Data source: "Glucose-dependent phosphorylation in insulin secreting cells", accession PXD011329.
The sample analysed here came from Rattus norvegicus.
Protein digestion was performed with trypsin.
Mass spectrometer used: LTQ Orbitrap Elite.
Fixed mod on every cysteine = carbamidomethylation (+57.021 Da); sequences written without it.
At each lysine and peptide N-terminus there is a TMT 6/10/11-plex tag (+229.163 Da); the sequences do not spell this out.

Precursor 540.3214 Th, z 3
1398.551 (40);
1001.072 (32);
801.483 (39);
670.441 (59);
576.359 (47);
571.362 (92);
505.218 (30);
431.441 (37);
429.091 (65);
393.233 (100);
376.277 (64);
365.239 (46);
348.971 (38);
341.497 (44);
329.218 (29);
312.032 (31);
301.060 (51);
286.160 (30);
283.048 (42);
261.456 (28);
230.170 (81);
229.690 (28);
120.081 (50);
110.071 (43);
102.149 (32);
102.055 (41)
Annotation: 376.277 [y1] | 576.359 [y3] | 571.362 [b3] | 670.441 [b4] | 801.483 [b5] | 102.055 [Imm-E] | 230.170 [whole tag]
Candidate: LLDVMELAEK (prob. 0.99)
Mods: only the fixed ones; Chemical formula: C67[13C]8H129N13[15N]2O21S; Theoretical neutral mass: 1617.9417 Da; Error: +0.4 ppm; Share of listed intensity explained: 35%; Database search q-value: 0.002; Residues the ladder does not order: L1-D3, E6-L7, A8-E9